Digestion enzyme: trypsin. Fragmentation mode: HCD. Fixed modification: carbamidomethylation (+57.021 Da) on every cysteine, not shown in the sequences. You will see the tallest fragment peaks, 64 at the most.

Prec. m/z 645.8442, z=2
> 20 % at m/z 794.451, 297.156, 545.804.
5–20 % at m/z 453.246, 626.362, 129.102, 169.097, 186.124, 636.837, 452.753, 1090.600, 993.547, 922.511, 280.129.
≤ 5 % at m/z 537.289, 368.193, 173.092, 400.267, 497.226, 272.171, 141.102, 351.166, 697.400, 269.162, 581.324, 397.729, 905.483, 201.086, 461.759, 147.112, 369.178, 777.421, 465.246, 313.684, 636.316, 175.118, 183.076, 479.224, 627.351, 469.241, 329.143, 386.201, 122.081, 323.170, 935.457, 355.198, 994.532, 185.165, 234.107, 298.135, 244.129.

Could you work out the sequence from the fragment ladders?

Charge 2+ and m/z 645.8442 put the neutral mass of the precursor at 1289.674 Da.

y ions in order from the C-terminus, measured from water plus a proton (19.018):
y1 175.118: +156.100 = R
y2 272.171: +97.053 = P
y3 400.267: +128.096 = K
y5 626.362: +226.095 = possibly E + P (order not shown)
y6 697.400: +71.038 = A
y7 794.451: +97.051 = P
y8 922.511: +128.060 = Q
y9 993.547: +71.036 = A
y10 1090.600: +97.053 = P
Step from the final y ion to the whole peptide (MH+): 200.08 = possibly A + E (order not shown)

b ladder as read from the N-terminus, with a proton (1.007) as the base:
b2 201.086: +200.079 = possibly A + E (order not shown)
b3 298.135: +97.049 = P
b4 369.178: +71.043 = A

What the steps support is <gap 200.079>PAQPA<gap 226.095>KPR; they leave the rest open.

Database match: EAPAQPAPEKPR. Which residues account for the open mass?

EA accounts for the 200.079 gap (calc. 200.080).
PE accounts for the 226.095 gap (calc. 226.095).
The whole peptide comes to 1289.673 Da, against 1289.674 measured.

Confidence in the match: 0.99
Peak annotations:
141.102: int. AP-CO
169.097: int. AP
173.092: a2
175.118: y1
183.076: b2-H2O
201.086: b2
272.171: y2
280.129: b3-H2O
297.156: int. PAQ
298.135: b3
351.166: b4-H2O
355.198: int. PEK
368.193: int. APAQ
369.178: b4
397.729: y7^2+
400.267: y3
452.753: y8-H2O^2+
453.246: y8-NH3^2+
461.759: y8^2+
465.246: int. PAQPA
479.224: b5-H2O
537.289: y10-NH3^2+
545.804: y10^2+
581.324: y11^2+
626.362: y5
636.837: precursor-H2O^2+
697.400: y6
777.421: y7-NH3
794.451: y7
905.483: y8-NH3
922.511: y8
993.547: y9
1090.600: y10